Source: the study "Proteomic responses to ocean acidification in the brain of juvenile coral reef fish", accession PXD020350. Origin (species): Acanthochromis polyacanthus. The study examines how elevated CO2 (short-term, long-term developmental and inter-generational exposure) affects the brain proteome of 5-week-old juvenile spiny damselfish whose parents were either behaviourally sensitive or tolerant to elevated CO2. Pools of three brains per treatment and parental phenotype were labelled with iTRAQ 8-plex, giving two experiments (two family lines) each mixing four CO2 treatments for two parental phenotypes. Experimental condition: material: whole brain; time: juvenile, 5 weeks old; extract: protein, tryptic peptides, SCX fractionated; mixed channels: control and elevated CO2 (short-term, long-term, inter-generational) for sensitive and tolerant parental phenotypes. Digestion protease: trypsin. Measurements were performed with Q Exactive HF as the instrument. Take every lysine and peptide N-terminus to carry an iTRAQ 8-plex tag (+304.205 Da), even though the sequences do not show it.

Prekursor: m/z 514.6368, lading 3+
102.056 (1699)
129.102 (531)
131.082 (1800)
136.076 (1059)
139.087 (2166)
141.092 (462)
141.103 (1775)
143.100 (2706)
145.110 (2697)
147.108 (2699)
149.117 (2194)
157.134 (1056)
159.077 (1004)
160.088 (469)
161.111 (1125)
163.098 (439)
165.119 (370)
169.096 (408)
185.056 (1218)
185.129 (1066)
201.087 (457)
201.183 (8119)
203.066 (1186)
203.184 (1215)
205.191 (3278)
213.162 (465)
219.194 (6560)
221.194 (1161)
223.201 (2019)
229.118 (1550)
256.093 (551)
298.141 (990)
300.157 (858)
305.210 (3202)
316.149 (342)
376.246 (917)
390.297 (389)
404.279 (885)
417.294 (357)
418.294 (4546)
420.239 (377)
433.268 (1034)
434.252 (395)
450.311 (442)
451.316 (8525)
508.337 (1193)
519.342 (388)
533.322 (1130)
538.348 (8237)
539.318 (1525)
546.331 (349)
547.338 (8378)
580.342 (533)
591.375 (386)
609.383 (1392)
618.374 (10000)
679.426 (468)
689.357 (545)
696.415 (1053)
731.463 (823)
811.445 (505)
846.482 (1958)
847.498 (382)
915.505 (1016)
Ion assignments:
102.056: immonium E
131.082: int(SA-28)
157.134: int(AL-28)
159.077: int(SA)
185.056: int(DS-18)
185.129: int(AL)
201.087: int(EA)
203.066: int(DS)
229.118: int(LD)
298.141: int(LDS-18)
300.157: int(ALD)
305.210: tag ion
316.149: int(LDS)
390.297: a1
418.294: b1
451.316: y1
519.342: a2
538.348: y2
547.338: b2
591.375: y3-18
609.383: y3
618.374: b3
696.415: y4
731.463: b4
811.445: y5
846.482: b5
915.505: b6-18
Best hit: LEALDSASK (almost certain, 99%)
Elemental formula: C53[13C]14H116N16[15N]2O22 | Mass error: -2.3 ppm | Intensity explained: 55% | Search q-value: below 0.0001